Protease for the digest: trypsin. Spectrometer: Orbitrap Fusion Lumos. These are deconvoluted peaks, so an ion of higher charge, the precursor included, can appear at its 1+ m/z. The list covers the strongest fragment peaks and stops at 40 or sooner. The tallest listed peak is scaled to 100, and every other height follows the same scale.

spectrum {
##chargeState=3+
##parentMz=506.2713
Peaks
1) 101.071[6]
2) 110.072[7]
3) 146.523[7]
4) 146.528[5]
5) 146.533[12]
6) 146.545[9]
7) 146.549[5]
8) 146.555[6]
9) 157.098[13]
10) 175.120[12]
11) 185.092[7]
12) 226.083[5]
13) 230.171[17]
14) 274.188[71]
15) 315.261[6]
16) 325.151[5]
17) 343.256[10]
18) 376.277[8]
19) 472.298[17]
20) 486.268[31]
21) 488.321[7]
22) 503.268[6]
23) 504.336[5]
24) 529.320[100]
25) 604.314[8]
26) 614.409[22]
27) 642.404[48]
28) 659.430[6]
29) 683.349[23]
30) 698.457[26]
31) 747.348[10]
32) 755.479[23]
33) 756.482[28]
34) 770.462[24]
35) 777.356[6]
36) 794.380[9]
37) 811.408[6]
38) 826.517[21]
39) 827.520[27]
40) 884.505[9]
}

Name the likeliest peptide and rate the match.
(tmt)-IEGIQNM(ox)PN(deam)VR 0.99

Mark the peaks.
  101.071 immonium Q
  175.120 y1
  230.171 intact tag
  274.188 y2
  315.261 a1
  343.256 b1
  472.298 b2
  486.268 y4
  529.320 b3
  614.409 a4
  642.404 b4
  683.349 y6-CH4SO
  747.348 y6
  770.462 b5
  811.408 y7-CH4SO
  884.505 b6

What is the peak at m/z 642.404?
m/z 642.404 is identified as b4, representing the first 4 residues (IEGI), charge 1+.

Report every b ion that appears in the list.
b1, b2, b3, b4, b5 and b6.